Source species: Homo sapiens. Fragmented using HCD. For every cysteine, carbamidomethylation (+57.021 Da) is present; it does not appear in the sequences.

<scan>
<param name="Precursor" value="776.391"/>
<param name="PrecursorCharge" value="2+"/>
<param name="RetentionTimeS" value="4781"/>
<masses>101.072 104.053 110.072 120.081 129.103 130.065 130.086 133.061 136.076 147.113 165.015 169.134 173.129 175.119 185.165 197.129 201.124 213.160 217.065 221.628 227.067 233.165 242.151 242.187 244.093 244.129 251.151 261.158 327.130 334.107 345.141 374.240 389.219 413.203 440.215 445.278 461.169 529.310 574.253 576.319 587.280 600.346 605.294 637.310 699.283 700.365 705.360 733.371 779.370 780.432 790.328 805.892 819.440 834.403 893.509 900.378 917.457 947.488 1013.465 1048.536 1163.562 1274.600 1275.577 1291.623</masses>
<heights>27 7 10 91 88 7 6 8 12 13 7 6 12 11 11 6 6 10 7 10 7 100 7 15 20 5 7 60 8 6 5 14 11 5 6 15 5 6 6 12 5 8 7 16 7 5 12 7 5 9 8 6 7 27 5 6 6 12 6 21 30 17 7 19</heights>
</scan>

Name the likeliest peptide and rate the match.
- FLQDTIEEMALKN, 99%

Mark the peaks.
101.072: imm(Q), 104.053: imm(M), 120.081: imm(F), 133.061: y1, 233.165: a2, 242.151: LQ internal, 242.187: LK internal, 244.093: QD internal, 244.129: y2-NH3, 261.158: b2, 327.130: QDT-H2O internal, 345.141: QDT internal, 374.240: y3, 389.219: b3, 445.278: y4, 461.169: EEMA internal, 576.319: y5, 587.280: b5-H2O, 605.294: b5, 637.310: y11-H2O(2+), 700.365: b6-H2O, 705.360: y6, 834.403: y7, 947.488: y8, 1048.536: y9, 1163.562: y10, 1274.600: b11-NH3, 1291.623: b11